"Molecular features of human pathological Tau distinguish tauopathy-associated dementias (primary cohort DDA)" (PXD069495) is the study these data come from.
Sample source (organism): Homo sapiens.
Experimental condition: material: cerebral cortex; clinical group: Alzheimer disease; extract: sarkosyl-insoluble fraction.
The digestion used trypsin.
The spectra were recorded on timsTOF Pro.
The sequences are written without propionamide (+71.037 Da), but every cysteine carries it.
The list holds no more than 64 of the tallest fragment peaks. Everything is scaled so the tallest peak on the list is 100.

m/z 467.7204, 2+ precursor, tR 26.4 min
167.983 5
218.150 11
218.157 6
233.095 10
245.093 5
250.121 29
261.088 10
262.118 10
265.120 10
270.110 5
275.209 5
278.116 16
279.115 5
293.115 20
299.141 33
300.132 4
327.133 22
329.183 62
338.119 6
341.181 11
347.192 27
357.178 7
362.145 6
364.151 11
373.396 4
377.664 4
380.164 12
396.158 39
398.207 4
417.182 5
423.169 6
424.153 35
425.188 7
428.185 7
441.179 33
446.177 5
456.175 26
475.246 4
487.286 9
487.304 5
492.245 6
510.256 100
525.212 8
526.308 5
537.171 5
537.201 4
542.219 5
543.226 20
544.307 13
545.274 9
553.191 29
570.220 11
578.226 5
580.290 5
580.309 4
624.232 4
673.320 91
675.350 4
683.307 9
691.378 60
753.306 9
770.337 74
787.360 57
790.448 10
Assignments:
218.150 → y2 +AK
347.192 → y3 +E
510.256 → y4 +Y
673.320 → y5 +Y
787.360 → y6 +N
262.118 → b2 +FN
425.188 → b3 +Y
329.183 → y3-18
492.245 → y4-18
770.337 → y6-17
245.093 → b2-17
265.120 → internal YE-28
293.115 → internal YE
299.141 → internal YY-28
327.133 → internal YY
364.151 → internal YEA
441.179 → internal NYY
456.175 → internal YYE
570.220 → internal NYYE
Sequence: FNYYEAK
How sure: high
Formula: C45H59N9O13
Monoisotopic mass: 933.4232 Da
Matched intensity: 57%
Organism: Homo sapiens
Termini: one end was not made by the enzyme
Order taken from the database: A6-K7